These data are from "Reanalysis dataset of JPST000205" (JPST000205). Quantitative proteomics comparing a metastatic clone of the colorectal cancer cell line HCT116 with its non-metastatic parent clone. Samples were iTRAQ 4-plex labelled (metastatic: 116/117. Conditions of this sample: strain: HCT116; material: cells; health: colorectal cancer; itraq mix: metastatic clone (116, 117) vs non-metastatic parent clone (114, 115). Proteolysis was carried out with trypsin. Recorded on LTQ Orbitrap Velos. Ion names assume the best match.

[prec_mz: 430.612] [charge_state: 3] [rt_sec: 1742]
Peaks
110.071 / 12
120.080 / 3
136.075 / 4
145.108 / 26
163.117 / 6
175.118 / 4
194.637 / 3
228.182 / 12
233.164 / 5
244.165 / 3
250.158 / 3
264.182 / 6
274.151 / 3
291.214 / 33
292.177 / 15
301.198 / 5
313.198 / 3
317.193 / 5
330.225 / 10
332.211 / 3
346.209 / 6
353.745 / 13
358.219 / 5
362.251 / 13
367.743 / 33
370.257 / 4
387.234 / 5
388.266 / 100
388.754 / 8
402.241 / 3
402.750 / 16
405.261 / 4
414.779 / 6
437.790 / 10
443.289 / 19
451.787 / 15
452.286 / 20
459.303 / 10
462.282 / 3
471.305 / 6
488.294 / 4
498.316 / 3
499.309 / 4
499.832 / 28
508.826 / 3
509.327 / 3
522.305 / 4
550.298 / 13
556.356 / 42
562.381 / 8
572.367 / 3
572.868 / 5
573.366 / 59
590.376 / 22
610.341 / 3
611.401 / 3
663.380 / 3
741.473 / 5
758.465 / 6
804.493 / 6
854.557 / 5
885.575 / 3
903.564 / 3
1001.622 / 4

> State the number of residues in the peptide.
A total of 8 residues.

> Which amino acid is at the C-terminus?
Lysine (K).

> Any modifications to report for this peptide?
Yes, specifically an iTRAQ 4-plex tag on the N-terminus, an iTRAQ 4-plex tag on K4 and an iTRAQ 4-plex tag on K8.

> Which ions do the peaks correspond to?
388.266,y2
556.356,y4
367.743,b4²⁺
291.214,y1
499.832,y7²⁺
145.108,cleaved tag
443.289,y6²⁺
292.177,b1
451.787,b6²⁺
330.225,internal GK(+144.10)
459.303,y3
414.779,y5²⁺
264.182,a1
405.261,b2
370.257,y2-H2O
498.316,internal GK(+144.10)PA
462.282,b3
194.637,y2²⁺
120.080,imm(F)
885.575,y6

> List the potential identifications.
(+144.10)-FIGK(+144.10)PAPK(+144.10)
Estimated confidence: 0.99